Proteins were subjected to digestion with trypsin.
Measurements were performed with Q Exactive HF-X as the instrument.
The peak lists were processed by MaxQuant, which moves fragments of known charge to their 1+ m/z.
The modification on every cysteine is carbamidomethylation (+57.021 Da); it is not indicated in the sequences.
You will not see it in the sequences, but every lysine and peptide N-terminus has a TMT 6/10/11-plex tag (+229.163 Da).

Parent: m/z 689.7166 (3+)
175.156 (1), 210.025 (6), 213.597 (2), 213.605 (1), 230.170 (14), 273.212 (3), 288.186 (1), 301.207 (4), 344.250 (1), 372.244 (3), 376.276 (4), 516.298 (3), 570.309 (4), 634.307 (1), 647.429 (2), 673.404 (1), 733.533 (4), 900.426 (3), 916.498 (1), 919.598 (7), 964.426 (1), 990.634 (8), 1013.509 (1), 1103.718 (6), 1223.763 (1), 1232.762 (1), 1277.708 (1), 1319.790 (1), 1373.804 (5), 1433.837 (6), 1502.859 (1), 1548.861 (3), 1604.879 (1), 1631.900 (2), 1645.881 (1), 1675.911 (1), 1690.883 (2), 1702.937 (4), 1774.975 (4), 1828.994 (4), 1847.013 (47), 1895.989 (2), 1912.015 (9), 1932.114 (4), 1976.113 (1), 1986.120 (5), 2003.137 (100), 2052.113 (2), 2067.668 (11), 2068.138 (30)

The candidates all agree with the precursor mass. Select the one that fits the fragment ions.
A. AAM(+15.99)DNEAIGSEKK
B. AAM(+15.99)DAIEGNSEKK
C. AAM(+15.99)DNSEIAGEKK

Choice C, AAM(+15.99)DNSEIAGEKK. Tally of matched b and y ions: 8 for A, 7 for B and 13 for C.

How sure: 99%
Peak identities:
mz,ion
230.17,cleaved tag
990.63,y5
919.60,y4
1433.84,y9
1103.72,y6
301.21,b1
376.28,y1
733.53,y2
1702.94,y12-CH4SO
570.31,b4-CH4SO
900.43,b7-CH4SO
372.24,b2
1548.86,y10
273.21,a1
1631.90,y11-CH4SO
964.43,b7
1319.79,y8
344.25,a2
1232.76,y7
1013.51,b8-CH4SO
634.31,b4